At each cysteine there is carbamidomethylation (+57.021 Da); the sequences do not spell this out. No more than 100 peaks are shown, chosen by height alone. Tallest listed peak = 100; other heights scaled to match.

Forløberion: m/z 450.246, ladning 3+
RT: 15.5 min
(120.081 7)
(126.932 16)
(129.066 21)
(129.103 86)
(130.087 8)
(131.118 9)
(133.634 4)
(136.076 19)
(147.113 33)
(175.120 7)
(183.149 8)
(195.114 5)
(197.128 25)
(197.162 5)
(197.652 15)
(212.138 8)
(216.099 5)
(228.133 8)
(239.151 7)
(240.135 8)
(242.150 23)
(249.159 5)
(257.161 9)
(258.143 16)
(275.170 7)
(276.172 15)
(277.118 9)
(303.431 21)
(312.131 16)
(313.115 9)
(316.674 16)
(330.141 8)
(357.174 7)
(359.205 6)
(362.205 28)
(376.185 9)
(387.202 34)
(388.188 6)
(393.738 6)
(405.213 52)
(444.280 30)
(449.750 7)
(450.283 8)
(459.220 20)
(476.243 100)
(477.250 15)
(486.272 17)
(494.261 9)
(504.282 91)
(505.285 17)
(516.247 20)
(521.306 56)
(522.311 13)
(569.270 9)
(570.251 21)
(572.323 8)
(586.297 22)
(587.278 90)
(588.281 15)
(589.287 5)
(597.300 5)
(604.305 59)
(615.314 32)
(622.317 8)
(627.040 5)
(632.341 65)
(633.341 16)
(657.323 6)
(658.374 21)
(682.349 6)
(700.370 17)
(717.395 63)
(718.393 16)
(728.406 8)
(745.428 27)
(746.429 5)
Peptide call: KFEVQLQNSQK
Chance of being right: 99%
Runners-up: none found
Modifications: none
Formula: C59H97N17O19
Intensity explained: 73%
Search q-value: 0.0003
Residues whose order the peaks leave open: K1-F2
Ions assigned: 147.113 (y1 +K) | 275.170 (y2 +Q) | 362.205 (y3 +S) | 476.243 (y4 +N) | 604.305 (y5 +Q) | 717.395 (y6 +L) | 359.205 (y6^2+) | 276.172 (b2 +KF) | 405.213 (b3 +E) | 504.282 (b4 +V) | 632.341 (b5 +Q) | 316.674 (b5^2+) | 745.428 (b6 +L) | 494.261 (b8^2+ +QN) | 129.103 (y1-18) | 130.087 (y1-17) | 257.161 (y2-18) | 258.143 (y2-17) | 459.220 (y4-17) | 586.297 (y5-18) | 587.278 (y5-17) | 700.370 (y6-17) | 387.202 (b3-18) | 388.188 (b3-17) | 486.272 (b4-18) | 615.314 (b5-17) | 728.406 (b6-17) | 216.099 (internal-SQ) | 228.133 (internal-VQ) | 242.150 (internal-QL) | 277.118 (internal-FE) | 312.131 (internal-QNS-18) | 330.141 (internal-QNS) | 357.174 (internal-EVQ) | 376.185 (internal-FEV) | 120.081 (F immonium) | 477.250 (y4 isotope) | 505.285 (b4 isotope) | 588.281 (y5-17 isotope) | 589.287 (y5-17 2nd isotope) | 633.341 (b5 isotope) | 718.393 (y6 isotope) | 746.429 (b6 isotope)

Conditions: Species: Stylophora pistillata. Recorded for this sample: material: whole body tissue; treatment: seawater pCO2 ~940 ppm; time: 62 days; medium: seawater at 28 C; method: Q Exactive HF, label-free. Digest: trypsin. The fragments were produced by HCD.